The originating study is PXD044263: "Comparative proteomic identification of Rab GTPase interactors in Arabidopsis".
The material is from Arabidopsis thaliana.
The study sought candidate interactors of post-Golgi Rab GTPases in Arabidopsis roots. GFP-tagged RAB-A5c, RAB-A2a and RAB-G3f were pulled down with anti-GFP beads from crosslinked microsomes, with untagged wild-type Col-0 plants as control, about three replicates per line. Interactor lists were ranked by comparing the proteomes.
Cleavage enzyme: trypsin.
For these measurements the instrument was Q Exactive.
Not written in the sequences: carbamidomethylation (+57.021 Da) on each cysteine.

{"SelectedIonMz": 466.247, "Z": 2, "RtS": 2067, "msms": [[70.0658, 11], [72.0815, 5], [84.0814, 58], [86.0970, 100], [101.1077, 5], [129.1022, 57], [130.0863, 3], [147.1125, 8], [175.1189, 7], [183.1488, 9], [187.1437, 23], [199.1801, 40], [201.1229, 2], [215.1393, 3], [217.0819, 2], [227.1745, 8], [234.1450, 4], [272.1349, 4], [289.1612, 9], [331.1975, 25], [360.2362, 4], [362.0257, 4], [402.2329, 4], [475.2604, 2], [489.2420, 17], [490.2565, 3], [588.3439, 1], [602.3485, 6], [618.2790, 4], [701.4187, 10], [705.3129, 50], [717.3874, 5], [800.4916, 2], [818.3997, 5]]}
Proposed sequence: LLSEAENR (99%)
Mods: none | Monoisotopic mass: 930.4771 Da | Matched intensity: 50%
Fragment ions:
175.1189 → y1
289.1612 → y2
489.2420 → y4
618.2790 → y5
705.3129 → y6
818.3997 → y7
227.1745 → b2
272.1349 → y2-NH3
199.1801 → a2
201.1229 → int. LS
217.0819 → int. SE
86.0970 → L/I immonium